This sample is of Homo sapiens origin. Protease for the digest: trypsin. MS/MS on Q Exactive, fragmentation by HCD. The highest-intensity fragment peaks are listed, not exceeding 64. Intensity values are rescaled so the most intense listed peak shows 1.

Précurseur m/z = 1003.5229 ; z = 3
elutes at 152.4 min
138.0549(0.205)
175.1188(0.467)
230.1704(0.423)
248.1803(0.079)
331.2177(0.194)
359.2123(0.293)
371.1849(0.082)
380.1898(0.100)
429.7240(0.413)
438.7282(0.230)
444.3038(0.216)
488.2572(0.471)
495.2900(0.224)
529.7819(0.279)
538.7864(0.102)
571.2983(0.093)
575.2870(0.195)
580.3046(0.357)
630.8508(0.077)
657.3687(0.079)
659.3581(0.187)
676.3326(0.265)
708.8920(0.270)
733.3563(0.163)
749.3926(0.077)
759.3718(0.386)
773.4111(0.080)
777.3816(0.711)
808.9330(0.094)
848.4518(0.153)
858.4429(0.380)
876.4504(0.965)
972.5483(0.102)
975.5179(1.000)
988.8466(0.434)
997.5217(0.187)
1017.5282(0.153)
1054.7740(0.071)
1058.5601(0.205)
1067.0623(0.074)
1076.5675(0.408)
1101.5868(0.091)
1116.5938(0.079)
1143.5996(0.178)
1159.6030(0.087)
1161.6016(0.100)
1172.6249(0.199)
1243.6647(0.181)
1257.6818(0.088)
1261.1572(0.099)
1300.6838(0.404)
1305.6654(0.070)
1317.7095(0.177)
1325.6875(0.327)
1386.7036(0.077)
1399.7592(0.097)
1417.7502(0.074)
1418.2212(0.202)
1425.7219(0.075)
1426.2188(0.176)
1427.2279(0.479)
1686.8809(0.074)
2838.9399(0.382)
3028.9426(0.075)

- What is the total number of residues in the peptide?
  Residues: 26.

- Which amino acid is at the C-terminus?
  Arginine, written R.

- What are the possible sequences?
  {"[TMT6plex]-EESTTVVTTQSAEVGAAETTLTELRR": 0.99}

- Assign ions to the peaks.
  175.1188: y1; 230.1704: intact tag; 331.2177: y2; 359.2123: b1; 444.3038: y3; 488.2572: b2; 495.2900: y8++; 575.2870: b3; 630.8508: y11++; 657.3687: y5-NH3; 659.3581: y12++; 676.3326: b4; 708.8920: y13++; 759.3718: b5-H2O; 773.4111: y14++; 777.3816: b5; 808.9330: y15++; 848.4518: a6; 858.4429: b6-H2O; 876.4504: b6; 972.5483: y8-NH3; 975.5179: b7; 997.5217: precursor-H2O+++; 1017.5282: y19++; 1058.5601: b8-H2O; 1067.0623: y20++; 1076.5675: b8; 1101.5868: y9-NH3; 1116.5938: y21++; 1159.6030: b9-H2O; 1172.6249: y10-NH3; 1243.6647: y11-NH3; 1261.1572: y24++; 1300.6838: y12-NH3; 1305.6654: b10; 1317.7095: y12; 1325.6875: y25++; 1399.7592: y13-NH3